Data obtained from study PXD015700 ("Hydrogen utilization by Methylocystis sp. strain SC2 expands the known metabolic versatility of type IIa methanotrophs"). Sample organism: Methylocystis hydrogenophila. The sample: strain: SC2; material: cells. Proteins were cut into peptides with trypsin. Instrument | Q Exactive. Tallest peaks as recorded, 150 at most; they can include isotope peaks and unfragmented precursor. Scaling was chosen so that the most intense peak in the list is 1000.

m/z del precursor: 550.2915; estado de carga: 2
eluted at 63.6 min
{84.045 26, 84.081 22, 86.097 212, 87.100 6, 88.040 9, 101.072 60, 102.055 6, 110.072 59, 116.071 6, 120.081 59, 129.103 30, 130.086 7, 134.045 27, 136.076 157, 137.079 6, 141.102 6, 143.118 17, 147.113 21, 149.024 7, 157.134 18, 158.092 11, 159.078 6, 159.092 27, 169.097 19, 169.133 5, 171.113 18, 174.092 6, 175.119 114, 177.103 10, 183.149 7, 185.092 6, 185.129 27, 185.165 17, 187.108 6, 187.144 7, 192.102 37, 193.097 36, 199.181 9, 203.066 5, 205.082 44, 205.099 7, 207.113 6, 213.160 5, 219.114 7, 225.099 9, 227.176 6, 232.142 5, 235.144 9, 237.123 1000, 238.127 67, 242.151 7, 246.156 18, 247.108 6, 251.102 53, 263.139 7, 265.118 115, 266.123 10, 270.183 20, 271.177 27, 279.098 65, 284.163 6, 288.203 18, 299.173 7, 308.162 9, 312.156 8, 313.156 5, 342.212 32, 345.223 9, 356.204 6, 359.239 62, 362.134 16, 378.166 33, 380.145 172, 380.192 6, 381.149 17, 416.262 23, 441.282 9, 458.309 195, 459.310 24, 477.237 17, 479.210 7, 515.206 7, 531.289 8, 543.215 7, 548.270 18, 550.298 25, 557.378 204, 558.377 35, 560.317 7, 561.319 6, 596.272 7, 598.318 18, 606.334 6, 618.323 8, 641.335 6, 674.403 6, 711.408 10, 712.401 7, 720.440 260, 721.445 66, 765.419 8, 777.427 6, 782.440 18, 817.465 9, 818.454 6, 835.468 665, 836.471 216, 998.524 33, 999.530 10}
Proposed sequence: TYDYVVALR
Certainty: 0.99
Chemical formula: C51H78N12O15
Calculated mass: 1098.5710 Da
Precursor mass error: -2.3 ppm
Intensity explained: 81%
Cleavages seen: 8 of 8
Protein match: GMP synthase [glutamine-hydrolyzing] (guaA, A0ABX6ECS8)
Order not shown by the fragments: none
Ion assignments: 86.097: L/I immonium; 87.100: L/I immonium M+1; 88.040: D immonium; 136.076: Y immonium; 137.079: Y immonium M+1; 143.118: int. VA-CO; 157.134: int. AL-CO; 158.092: y1-NH3; 171.113: int. VA; 175.119: y1; 185.129: int. AL; 235.144: int. YV-CO; 237.123: a2; 238.127: a2 M+1; 247.108: b2-H2O; 251.102: int. YD-CO; 263.139: int. YV; 265.118: b2; 266.123: b2 M+1; 270.183: int. VVA; 271.177: y2-NH3; 279.098: int. YD; 288.203: y2; 342.212: y3-NH3; 359.239: y3; 362.134: b3-H2O; 378.166: int. DYV; 380.145: b3; 381.149: b3 M+1; 441.282: y4-NH3; 458.309: y4; 459.310: y4 M+1; 477.237: int. DYVV; 557.378: y5; 558.377: y5 M+1; 720.440: y6; 721.445: y6 M+1; 835.468: y7; 836.471: y7 M+1; 998.524: y8; 999.530: y8 M+1